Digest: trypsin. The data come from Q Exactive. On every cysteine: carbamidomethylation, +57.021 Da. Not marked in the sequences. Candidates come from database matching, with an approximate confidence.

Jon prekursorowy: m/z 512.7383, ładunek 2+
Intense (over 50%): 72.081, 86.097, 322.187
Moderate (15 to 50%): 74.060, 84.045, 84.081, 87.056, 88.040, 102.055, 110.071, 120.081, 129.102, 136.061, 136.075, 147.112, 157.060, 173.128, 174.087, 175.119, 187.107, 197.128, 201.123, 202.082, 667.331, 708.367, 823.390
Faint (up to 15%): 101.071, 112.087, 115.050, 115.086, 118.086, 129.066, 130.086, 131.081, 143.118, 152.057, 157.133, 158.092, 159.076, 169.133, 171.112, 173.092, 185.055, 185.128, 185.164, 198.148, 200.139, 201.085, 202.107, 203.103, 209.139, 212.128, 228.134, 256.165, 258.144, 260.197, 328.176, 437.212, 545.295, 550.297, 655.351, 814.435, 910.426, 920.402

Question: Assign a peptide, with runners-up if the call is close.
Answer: NSDGTIDFR
Confidence: 99%
Lower-ranked matches: none

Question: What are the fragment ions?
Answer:
imm(T): 74.060
imm(L/I): 86.097
a1: 87.056
imm(D): 88.040
imm(R-NH3): 112.087
imm(F): 120.081
y1-NH3: 158.092
a2: 174.087
y1: 175.119
b2-NH3: 185.055
b2: 202.082
y2: 322.187
y3: 437.212
y4: 550.297
y6: 708.367
y7: 823.390
y8: 910.426

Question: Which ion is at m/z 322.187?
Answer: Ion: y2. m/z: 322.187. Corresponds to the last 2 residues (FR), charge 1+.

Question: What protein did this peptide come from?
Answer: Visinin-like 1b (vsnl1b, Q5TZ35), residues 75 to 83.